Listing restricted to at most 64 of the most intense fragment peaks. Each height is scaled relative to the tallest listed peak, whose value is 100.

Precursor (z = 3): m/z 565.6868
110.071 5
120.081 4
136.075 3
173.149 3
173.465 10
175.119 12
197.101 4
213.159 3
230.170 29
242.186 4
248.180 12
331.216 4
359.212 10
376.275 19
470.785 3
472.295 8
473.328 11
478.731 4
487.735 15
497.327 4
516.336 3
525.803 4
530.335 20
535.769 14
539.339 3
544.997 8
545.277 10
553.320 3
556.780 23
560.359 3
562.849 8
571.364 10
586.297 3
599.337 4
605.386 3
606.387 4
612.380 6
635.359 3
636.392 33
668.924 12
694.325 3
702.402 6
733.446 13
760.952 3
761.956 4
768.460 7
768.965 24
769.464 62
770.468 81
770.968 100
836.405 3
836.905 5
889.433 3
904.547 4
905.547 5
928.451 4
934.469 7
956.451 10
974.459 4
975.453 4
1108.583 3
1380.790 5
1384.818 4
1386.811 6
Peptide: (+229.16)-ELVMK(+229.16)PYK(+229.16) [confident, 99%]
Modified residues: a TMT 6/10/11-plex tag on the N-terminus, a TMT 6/10/11-plex tag on K5 and a TMT 6/10/11-plex tag on K8
Formula: C71[13C]12H138N13[15N]3O18S
Theoretical neutral mass: 1694.0409 Da
Mass error: -1.4 ppm
From protein: mRNA-capping enzyme subunit alpha (CTHT_0023020, G0S4P1)
Location: 811-818
Protein's organism: Chaetomium thermophilum
Order taken from the database: none
Assigned peaks:
* 136.075 = Y immonium
* 230.170 = cleaved tag
* 331.216 = a1+
* 359.212 = b1+
* 376.275 = y1+
* 472.295 = b2+
* 497.327 = y4++
* 530.335 = b5++
* 539.339 = y2+
* 562.849 = y5++
* 571.364 = b3+
* 612.380 = y6++
* 636.392 = y3+
* 668.924 = y7++
* 702.402 = b4+

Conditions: Source organism: Thermochaetoides thermophila. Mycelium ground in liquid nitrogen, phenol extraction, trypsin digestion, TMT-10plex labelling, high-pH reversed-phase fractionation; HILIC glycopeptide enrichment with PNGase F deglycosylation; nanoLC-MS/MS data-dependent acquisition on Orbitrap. The proteins were cleaved with trypsin. How were the spectra acquired? On Q Exactive Plus, using HCD.